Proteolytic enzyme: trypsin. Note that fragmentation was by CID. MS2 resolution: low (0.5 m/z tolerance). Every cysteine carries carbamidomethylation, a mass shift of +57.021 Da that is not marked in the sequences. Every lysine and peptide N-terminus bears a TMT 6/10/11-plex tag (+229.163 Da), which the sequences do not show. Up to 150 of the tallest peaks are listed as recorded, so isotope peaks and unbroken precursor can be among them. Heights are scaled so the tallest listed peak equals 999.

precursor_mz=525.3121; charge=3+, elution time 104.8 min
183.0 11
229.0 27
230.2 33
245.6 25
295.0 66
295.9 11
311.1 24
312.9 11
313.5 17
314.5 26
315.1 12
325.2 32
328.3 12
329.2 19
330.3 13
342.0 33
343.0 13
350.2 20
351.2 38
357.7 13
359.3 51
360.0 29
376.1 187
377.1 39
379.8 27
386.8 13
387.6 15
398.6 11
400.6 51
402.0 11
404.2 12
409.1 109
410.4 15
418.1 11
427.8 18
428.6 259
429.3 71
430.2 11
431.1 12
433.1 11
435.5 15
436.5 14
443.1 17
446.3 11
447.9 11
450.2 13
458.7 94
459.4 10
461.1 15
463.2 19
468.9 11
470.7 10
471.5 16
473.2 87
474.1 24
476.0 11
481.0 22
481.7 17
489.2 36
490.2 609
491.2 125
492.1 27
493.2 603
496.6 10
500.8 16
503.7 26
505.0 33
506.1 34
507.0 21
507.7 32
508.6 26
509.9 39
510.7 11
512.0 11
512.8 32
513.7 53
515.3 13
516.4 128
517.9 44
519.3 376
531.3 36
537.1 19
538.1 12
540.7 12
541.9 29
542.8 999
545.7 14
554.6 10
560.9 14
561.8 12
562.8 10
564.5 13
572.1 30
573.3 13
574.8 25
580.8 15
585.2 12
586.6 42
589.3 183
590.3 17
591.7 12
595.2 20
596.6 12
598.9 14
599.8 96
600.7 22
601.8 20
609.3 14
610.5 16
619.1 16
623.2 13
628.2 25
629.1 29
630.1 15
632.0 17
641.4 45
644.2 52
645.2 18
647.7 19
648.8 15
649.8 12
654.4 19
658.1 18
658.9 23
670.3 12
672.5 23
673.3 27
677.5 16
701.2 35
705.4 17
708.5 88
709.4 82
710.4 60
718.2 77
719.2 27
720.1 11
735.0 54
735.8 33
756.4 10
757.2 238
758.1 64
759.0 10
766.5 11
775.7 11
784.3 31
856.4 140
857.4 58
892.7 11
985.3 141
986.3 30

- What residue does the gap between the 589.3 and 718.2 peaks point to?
  The spacing of 128.9 matches glutamate (E), whose residue mass is 129.0.

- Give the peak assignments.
  - 376.1: y1
- 490.2: y2
- 589.3: y3
- 718.2: y4
- 409.1: y5^2
- 644.2: b4
- 757.2: b5
- 856.4: b6
- 428.6: b6^2
- 985.3: b7
- 493.2: b7^2
- 542.8: b8^2
- 599.8: b9^2
- 473.2: y2-NH3
- 701.2: y4-NH3
- 519.3: precursor-H2O^3
- 377.1: y1 13C
- 474.1: y2-NH3 13C
- 491.2: y2 13C
- 590.3: y3 13C
- 645.2: b4 13C
- 719.2: y4 13C
- 758.1: b5 13C
- 857.4: b6 13C
- 986.3: b7 13C

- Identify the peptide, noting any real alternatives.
  EGDLIVEVNK 0.99

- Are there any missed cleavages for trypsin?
  The peptide contains none.